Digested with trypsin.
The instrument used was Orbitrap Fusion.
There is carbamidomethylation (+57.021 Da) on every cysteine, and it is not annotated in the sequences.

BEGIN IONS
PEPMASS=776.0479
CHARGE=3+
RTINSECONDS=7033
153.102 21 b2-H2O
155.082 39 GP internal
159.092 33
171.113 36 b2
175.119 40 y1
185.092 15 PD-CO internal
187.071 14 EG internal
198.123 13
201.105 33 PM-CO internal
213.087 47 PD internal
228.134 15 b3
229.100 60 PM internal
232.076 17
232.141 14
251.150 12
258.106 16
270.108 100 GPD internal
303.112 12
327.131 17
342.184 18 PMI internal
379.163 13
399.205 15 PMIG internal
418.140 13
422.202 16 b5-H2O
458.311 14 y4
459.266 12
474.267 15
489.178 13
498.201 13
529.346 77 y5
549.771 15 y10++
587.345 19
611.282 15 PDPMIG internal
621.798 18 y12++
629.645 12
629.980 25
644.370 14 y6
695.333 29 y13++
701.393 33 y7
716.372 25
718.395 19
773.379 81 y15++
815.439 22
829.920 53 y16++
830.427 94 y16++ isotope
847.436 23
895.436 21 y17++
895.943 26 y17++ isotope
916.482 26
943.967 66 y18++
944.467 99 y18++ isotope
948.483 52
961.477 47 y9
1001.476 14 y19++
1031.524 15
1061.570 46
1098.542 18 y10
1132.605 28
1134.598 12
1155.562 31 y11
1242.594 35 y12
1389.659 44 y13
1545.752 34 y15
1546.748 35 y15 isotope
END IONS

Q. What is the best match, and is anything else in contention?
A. AVGPDPMIGVFSGHMEGDAGILR
Conf.: 99%

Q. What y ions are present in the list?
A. y1, y4, y5, y6, y7, y9, y10, y11, y12, y13, y15, y16, y17, y18 and y19.

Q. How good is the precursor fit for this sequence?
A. Calculation gives m/z 776.0488, hence an error of -1.2 ppm.

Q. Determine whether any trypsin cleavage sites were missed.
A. No.

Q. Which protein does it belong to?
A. Alanine racemase (alr, Q5LQ26, Ruegeria pomeroyi), residues 74 to 96.